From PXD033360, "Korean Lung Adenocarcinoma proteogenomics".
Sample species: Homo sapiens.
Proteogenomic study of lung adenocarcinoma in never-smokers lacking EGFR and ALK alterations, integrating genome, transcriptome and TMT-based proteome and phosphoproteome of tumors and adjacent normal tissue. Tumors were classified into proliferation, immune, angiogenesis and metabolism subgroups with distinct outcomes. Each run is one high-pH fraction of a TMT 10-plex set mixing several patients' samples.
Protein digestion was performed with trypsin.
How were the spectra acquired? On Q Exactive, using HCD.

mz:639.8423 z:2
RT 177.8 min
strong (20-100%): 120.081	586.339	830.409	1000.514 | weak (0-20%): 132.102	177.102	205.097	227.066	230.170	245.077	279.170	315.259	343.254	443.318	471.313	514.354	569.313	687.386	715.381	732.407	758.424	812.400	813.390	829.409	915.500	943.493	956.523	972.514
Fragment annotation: 120.081 -> imm F; 132.102 -> y1; 177.102 -> int(GF-CO); 205.097 -> int(GF); 227.066 -> int(DE-H2O); 230.170 -> tag ion; 245.077 -> int(DE); 279.170 -> y2; 315.259 -> a1; 343.254 -> b1; 443.318 -> a2; 471.313 -> b2; 569.313 -> b3-NH3; 586.339 -> b3; 687.386 -> a4; 715.381 -> b4; 812.400 -> b5-H2O; 813.390 -> b5-NH3; 830.409 -> b5; 915.500 -> a6; 943.493 -> b6; 972.514 -> a7; 1000.514 -> b7
Best hit: (tmt)-LQDEDLGFL - 99%
Modified residues: a TMT 6/10/11-plex tag on the N-terminus
Chemical formula: C55[13C]4H92N11[15N]O19
Precursor mass error: -0.4 ppm
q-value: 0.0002
Protein: Complement factor B (CFB, P00751)
Protein positions: 756-764
Organism: Homo sapiens